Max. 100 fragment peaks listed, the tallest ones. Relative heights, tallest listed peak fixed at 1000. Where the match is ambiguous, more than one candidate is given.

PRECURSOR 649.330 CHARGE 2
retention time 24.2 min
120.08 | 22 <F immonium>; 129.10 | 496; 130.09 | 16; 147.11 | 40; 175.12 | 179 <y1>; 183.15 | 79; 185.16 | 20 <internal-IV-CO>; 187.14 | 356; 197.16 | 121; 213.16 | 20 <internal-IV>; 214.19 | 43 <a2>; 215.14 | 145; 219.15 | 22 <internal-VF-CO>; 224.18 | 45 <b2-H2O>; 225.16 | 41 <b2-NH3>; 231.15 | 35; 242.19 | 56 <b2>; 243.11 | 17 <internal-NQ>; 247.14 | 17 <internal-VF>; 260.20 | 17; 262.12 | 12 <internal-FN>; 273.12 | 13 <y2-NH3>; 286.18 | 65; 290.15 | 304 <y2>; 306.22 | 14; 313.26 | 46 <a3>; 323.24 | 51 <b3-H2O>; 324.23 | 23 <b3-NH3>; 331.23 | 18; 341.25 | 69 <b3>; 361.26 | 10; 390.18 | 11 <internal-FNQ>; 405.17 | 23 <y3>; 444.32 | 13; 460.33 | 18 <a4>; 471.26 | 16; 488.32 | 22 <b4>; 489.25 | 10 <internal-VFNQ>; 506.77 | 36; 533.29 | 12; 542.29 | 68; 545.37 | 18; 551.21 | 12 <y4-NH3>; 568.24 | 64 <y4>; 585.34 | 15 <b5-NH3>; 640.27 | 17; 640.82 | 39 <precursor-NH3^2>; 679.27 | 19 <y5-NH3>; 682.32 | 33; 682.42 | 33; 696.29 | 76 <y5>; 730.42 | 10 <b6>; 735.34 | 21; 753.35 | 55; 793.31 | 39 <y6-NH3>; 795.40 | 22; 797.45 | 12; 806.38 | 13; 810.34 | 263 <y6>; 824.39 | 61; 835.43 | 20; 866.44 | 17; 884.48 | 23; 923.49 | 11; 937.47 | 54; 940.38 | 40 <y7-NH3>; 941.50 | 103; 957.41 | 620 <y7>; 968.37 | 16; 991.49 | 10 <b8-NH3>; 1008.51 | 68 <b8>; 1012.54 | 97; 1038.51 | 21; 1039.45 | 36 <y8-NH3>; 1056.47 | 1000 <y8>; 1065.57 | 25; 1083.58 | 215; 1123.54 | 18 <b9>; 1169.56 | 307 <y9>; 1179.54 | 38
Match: KIVFNQYDDR
Probability: 99%
PTMs: none
Intensity explained: 60%
Cleavages seen: 9 of 9
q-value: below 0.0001
Protein: YD repeat protein (Fjoh_2667, A5FDH9)
Protein positions: 1019-1028
Species: Flavobacterium johnsoniae
Neutral mass: 1296.645 Da
Another precursor seems to contribute: TIAAGSDHTIAIK, 2+, precursor 649.36. Ions: y1 147.11, b2 215.14, y2 260.20, b3 286.18, y3 331.23, y4 444.32, y5 545.37, y6 682.42, b8 753.35, y7 797.45, y8 884.48, y9 941.50, y10 1012.54, b11 1038.51, y11 1083.58

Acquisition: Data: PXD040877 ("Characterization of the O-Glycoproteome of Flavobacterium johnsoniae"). Species sampled: Flavobacterium johnsoniae UW101. Experimental condition: strain: UW101; extract: SDS-PAGE gel bands, trypsin digest. Digestion protease: trypsin. The peptides were measured on Orbitrap Fusion Lumos.